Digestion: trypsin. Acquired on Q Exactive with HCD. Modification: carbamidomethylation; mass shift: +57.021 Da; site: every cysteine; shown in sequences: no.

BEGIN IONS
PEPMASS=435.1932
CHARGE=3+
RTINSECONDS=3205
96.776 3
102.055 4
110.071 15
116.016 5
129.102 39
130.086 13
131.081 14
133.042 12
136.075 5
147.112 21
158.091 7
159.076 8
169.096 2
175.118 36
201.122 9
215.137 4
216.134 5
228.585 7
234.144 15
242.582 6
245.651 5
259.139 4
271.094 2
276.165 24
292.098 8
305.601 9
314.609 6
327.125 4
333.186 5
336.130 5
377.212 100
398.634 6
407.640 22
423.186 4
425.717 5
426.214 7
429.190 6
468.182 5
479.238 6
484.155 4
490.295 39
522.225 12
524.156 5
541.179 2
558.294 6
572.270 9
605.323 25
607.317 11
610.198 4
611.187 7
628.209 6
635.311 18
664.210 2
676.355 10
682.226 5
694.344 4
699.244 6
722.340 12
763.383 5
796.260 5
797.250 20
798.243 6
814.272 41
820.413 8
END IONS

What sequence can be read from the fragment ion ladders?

A precursor at m/z 435.1932 with charge 3+ means a neutral mass of 1302.558 Da.

y ladder as read from the C-terminus, with water plus a proton (19.018) as the base:
y1 175.118: +156.100 = R
y2 276.165: +101.047 = T
y3 377.212: +101.047 = T
y4 490.295: +113.083 = L/I
y5 605.323: +115.028 = D
y6 676.355: +71.032 = A
y7 763.383: +87.028 = S
y8 820.413: +57.030 = G
Intact peptide (MH+) less the final y ion: 483.15 = a stretch that the mass alone does not identify

b series | from N-terminus | start H+ (1.007):
b 484.155: +483.148 = a stretch that the mass alone does not identify
b 541.179: +57.024 = G
b 628.209: +87.030 = S
b 699.244: +71.035 = A
b 814.272: +115.028 = D

Putting the steps together: <gap 483.148>GSADLTTR. This is not a full sequence. L is written for L/I.

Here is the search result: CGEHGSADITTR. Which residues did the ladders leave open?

Gap 483.148 -> C(+57.02)GEH (483.154)
Total: 1302.562 Da calculated, 1302.558 Da from the precursor.

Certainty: near certain
Peak labels: 102.055 [immonium E] | 110.071 [immonium H] | 131.081 [SA-CO internal] | 133.042 [a1] | 158.091 [y1-NH3] | 159.076 [SA internal] | 175.118 [y1] | 215.137 [IT internal] | 242.582 [b4++] | 245.651 [y4++] | 259.139 [y2-NH3] | 271.094 [b5++] | 276.165 [y2] | 305.601 [b6-H2O++] | 314.609 [b6++] | 377.212 [y3] | 398.634 [b8-H2O++] | 407.640 [b8++] | 429.190 [precursor-H2O+++] | 479.238 [y9++] | 484.155 [b4] | 490.295 [y4] | 541.179 [b5] | 572.270 [y11++] | 605.323 [y5] | 610.198 [b6-H2O] | 628.209 [b6] | 676.355 [y6] | 699.244 [b7] | 763.383 [y7] | 796.260 [b8-H2O] | 814.272 [b8] | 820.413 [y8]